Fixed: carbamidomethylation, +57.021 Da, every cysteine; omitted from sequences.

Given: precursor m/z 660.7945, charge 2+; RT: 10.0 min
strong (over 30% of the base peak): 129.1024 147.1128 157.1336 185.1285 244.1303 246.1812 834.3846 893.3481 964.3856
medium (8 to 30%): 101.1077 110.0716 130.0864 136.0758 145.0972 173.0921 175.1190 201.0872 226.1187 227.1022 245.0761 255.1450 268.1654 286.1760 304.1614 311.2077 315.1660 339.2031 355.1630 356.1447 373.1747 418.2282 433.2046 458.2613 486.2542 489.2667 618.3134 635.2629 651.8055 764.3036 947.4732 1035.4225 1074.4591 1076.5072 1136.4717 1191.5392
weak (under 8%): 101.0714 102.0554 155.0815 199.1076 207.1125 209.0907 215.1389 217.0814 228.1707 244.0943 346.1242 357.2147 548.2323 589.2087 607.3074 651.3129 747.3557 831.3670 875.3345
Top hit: ALTAAEESDEER, probability 90%
Molecular formula: C52H85N15O25
Error: -7.3 ppm
Matched intensity: 43%
Cleavages seen: 10 of 11
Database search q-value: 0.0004
Protein match: Ribosome biogenesis protein ENP2 (ENP2, P48234)
Species: Saccharomyces cerevisiae
Measured neutral mass: 1319.574 Da
Residues the ladder does not order: A1-L2
What each peak is:
102.0554,immonium E
157.1336,a2
175.1190,y1
185.1285,b2
226.1187,internal TAA-H2O
244.1303,internal TAA
268.1654,b3-H2O
286.1760,b3
304.1614,y2
339.2031,b4-H2O
346.1242,internal EES
357.2147,b4
373.1747,internal TAAE
433.2046,y3
548.2323,y4
635.2629,y5
764.3036,y6
875.3345,y7-H2O
893.3481,y7
964.3856,y8
1035.4225,y9
1136.4717,y10

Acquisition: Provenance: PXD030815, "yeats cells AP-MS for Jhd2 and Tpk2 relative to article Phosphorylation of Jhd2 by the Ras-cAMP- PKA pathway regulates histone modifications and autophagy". Taxonomy: Saccharomyces cerevisiae. Sample details: material: affinity-purified protein complexes from cell lysate; medium: YPD rich medium; time: grown to OD600 1.0; extract: anti-FLAG or IgG bead affinity purification, on-bead trypsin digest. The digesting enzyme was trypsin. Data were collected with HCD fragmentation on Q Exactive HF.